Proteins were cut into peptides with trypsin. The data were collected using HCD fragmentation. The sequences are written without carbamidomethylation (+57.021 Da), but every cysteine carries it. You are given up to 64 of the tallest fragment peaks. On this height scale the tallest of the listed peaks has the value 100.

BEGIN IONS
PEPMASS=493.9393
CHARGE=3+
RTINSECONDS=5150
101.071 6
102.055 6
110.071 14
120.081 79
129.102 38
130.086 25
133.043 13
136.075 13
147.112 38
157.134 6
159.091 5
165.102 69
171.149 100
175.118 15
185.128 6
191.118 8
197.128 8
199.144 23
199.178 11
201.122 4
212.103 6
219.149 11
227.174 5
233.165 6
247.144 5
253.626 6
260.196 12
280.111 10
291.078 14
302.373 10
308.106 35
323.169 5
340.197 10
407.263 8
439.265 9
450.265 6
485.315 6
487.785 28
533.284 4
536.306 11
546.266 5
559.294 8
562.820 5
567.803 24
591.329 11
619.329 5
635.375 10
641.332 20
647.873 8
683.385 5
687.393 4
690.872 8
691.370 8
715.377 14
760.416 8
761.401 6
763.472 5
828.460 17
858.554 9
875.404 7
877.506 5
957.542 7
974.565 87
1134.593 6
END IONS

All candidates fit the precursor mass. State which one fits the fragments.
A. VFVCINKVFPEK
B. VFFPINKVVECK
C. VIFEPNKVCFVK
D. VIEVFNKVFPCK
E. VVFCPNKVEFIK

E, that is, VVFCPNKVEFIK. b and y ions with a match: 8 for A, 3 for B, 4 for C, 2 for D and 15 for E.

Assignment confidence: 0.99
Assigned peaks: [(102.055, "Imm-E"), (120.081, "Imm-F"), (129.102, "y_1-H2O"), (130.086, "y_1-NH3"), (133.043, "Imm-C(cam)"), (147.112, "y_1"), (171.149, "a_2"), (199.144, "b_2"), (212.103, "internal-PN"), (219.149, "internal-VF-CO"), (247.144, "internal-VF"), (260.196, "y_2"), (280.111, "internal-FC-CO"), (308.106, "internal-FC"), (340.197, "internal-PNK"), (407.263, "y_3"), (439.265, "y_7^2"), (487.785, "y_8^2"), (536.306, "y_4"), (559.294, "y_9-NH3^2"), (567.803, "y_9^2"), (635.375, "y_5"), (641.332, "y_10^2"), (690.872, "y_11^2"), (691.370, "y_11^2 isotope"), (715.377, "internal-PNKVEF"), (763.472, "y_6"), (877.506, "y_7"), (957.542, "y_8-NH3"), (974.565, "y_8"), (1134.593, "y_9")]